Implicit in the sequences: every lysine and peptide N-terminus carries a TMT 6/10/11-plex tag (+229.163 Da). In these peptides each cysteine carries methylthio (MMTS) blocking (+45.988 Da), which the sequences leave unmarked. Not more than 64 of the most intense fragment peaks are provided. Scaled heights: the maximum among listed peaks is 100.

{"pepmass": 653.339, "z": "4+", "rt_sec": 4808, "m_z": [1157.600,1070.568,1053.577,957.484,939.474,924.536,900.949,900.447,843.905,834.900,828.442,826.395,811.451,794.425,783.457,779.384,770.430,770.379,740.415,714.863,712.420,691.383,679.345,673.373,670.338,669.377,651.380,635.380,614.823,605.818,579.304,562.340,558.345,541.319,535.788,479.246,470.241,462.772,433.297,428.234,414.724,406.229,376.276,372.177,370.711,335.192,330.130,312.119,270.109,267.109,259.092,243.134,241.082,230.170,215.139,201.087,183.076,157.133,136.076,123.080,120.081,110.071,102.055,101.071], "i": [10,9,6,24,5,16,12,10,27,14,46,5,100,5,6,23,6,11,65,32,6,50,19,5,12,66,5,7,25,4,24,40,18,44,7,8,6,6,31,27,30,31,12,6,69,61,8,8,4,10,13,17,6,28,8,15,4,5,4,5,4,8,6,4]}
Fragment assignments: 376.276 [y1] | 433.297 [y2] | 562.340 [y3] | 691.383 [y4] | 828.442 [y5] | 414.724 [y5++] | 957.484 [y6] | 479.246 [y6++] | 1070.568 [y7] | 535.788 [y7++] | 1157.600 [y8] | 579.304 [y8++] | 614.823 [y9++] | 679.345 [y10++] | 714.863 [y11++] | 779.384 [y12++] | 843.905 [y13++] | 900.447 [y14++] | 428.234 [b2] | 541.319 [b3] | 669.377 [b4] | 740.415 [b5] | 811.451 [b6] | 924.536 [b7] | 1053.577 [b8] | 673.373 [y4-H2O] | 939.474 [y6-H2O] | 470.241 [y6-H2O++] | 605.818 [y9-H2O++] | 670.338 [y10-H2O++] | 770.379 [y12-H2O++] | 834.900 [y13-H2O++] | 794.425 [b6-NH3] | 712.420 [a5] | 783.457 [a6] | 183.076 [internal EA-H2O] | 201.087 [internal EA] | 215.139 [internal EL-CO] | 241.082 [internal EE-H2O] | 243.134 [internal EL] | 259.092 [internal EE] | 267.109 [internal EH] | 312.119 [internal EEA-H2O] | 330.130 [internal EEA] | 372.177 [internal LEE] | 101.071 [imm Q] | 102.055 [imm E] | 110.071 [imm H] | 230.170 [cleaved tag] | 900.949 [y14++ isotope]
Interpretation: S[Dehydrated]ELQAALEEAEASLEHEEGK (80%); SE[Dehydrated]LQAALEEAEASLEHEEGK (10%)
The site of the modification is ambiguous.
Observed mass: 2609.327 Da

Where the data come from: Taxonomy: Mus musculus. Sample details: strain: C57BL/6J; material: quadriceps muscle; extract: TiO2 phosphopeptide enrichment (acetyl-lysine flow-through); sex: male; mixed groups: young, aged, aged + Corylin, pooled reference. The proteins underwent trypsin digestion. Mass spectrometer used: Orbitrap Fusion Lumos.